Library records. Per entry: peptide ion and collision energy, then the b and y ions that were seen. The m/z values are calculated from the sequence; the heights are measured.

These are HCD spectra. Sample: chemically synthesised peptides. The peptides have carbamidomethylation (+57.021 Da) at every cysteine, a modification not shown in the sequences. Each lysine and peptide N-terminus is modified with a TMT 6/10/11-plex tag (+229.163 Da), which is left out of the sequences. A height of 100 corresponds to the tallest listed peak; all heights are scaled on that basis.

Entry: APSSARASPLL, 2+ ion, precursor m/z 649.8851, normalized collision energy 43
132.102	2	y1
245.186	13	y2
301.207	100	b1
342.239	25	y3
398.260	4	b2
400.235	27	b6 2+
429.271	5	y4
435.753	3	b7 2+
479.269	10	b8 2+
485.292	13	b3
527.796	4	b9 2+
572.324	28	b4
584.338	7	b10 2+
643.361	20	b5
656.409	3	y6
727.446	4	y7
814.478	5	y8
901.510	6	y9
957.531	3	b8
998.563	69	y10

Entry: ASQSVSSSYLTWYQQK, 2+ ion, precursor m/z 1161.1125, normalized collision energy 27
376.276	100	y1
632.393	100	y3
702.398	100	b5
795.456	100	y4
981.536	100	y5

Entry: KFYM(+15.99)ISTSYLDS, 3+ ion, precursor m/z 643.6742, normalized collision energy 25
106.050	4	y1
221.077	26	y2
334.161	12	y3
497.224	6	y4
522.801	15	b4 2+
579.343	72	b5 2+
584.256	3	y5
622.859	42	b6 2+
673.383	43	b7 2+
685.304	3	y6
716.899	67	b8 2+
772.336	4	y7
798.431	100	b9 2+
854.973	53	b10 2+
912.486	11	b11 2+

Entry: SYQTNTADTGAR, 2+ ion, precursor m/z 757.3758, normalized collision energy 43
175.119	29	y1
246.156	2	y2
303.178	6	y3
317.202	26	b1
404.225	100	y4
480.266	15	b2
519.252	4	y5
590.289	4	y6
608.324	21	b3
691.337	6	y7
709.372	9	b4
805.380	6	y8
823.415	10	b5
906.428	8	y9
924.462	5	b6
995.500	2	b7
1034.486	3	y10
1110.526	9	b8
1197.549	3	y11
1268.596	1	b10
1339.633	3	b11

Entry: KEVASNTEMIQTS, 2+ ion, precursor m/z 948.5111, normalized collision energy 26
106.050	2	y1
207.098	1	y2
335.156	8	y3
448.240	2	y4
544.329	2	b6 2+
579.281	1	y5
587.428	2	b1
594.853	5	b7 2+
659.374	52	b8 2+
716.471	2	b2
724.895	100	b9 2+
781.437	77	b10 2+
815.539	3	b3
845.466	75	b11 2+
886.576	4	b4
895.990	25	b12 2+
973.608	2	b5
1087.651	2	b6
1188.699	2	b7
1317.741	6	b8
1448.782	7	b9
1561.866	7	b10

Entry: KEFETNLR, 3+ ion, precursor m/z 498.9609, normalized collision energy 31
175.119	56	y1
288.203	3	y2
294.218	11	b1 2+
358.739	33	b2 2+
402.246	3	y3
432.273	12	b3 2+
496.794	33	b4 2+
503.294	13	y4
547.318	22	b5 2+
604.340	100	b6 2+
632.336	7	y5
660.882	48	b7 2+
779.405	17	y6
908.447	9	y7
1207.672	1	b6

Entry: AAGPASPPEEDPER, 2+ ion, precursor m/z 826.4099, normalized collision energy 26
175.119	8	y1
301.207	9	b1
372.244	11	b2
401.214	100	y3
429.266	10	b3
516.241	8	y4
597.356	6	b5
645.284	5	y5
684.388	22	b6
871.379	1	y7
968.432	15	y8
1007.536	5	b9
1055.464	3	y9
1136.578	8	b10
1223.554	7	y11
1251.605	66	b11
1280.575	8	y12
1351.612	7	y13
1477.701	4	b13

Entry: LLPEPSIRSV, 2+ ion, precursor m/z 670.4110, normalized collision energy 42
118.086	1	y1
205.118	5	y2
343.254	100	b1
361.219	5	y3
456.338	62	b2
474.303	3	y4
553.391	2	b3
561.336	2	y5
568.355	4	b8 2+
658.388	51	y6
682.434	32	b4
787.431	2	y7
866.518	8	b6
884.484	27	y8
979.603	2	b7
997.568	9	y9

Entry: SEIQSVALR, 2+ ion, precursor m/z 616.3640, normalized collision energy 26
175.119	100	y1
288.203	6	y2
317.202	18	b1
359.240	8	y3
446.245	46	b2
458.309	5	y4
545.341	11	y5
559.329	22	b3
673.399	19	y6
687.387	22	b4
774.419	32	b5
786.483	35	y7
873.488	37	b6
915.526	20	y8
944.525	61	b7
1057.609	56	b8

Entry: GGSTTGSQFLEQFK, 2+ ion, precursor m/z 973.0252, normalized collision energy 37
287.192	16	b1
344.213	12	b2
376.276	100	y1
431.245	24	b3
523.344	45	y2
532.293	24	b4
633.341	18	b5
651.403	38	y3
690.362	19	b6
707.382	4	y10 2+
777.394	23	b7
780.445	28	y4
893.529	19	y5
905.453	44	b8
1040.598	12	y6
1052.521	29	b9
1165.605	13	b10
1168.656	3	y7
1255.688	4	y8
1294.648	14	b11
1312.710	12	y9
1422.706	7	b12

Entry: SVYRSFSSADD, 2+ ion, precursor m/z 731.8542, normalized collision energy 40
134.045	30	y1
249.072	80	y2
317.202	70	b1
320.109	10	y3
407.141	5	y4
411.737	17	b5 2+
416.271	100	b2
485.271	10	b6 2+
494.173	6	y5
528.787	13	b7 2+
572.303	23	b8 2+
579.334	71	b3
607.822	18	b9 2+
665.335	87	b10 2+
822.467	3	b5
884.374	7	y8
1047.438	8	y9
1146.506	9	y10

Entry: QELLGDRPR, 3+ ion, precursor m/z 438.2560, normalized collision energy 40
175.119	67	y1
214.640	23	y3 2+
272.172	30	y2
300.664	2	y5 2+
357.206	5	y6 2+
358.229	47	b1
413.748	8	y7 2+
428.273	12	y3
478.270	4	y8 2+
487.271	100	b2
521.298	2	b7 2+
600.355	29	b3
713.405	9	y6
770.461	2	b5
826.489	3	y7
885.488	5	b6
955.532	2	y8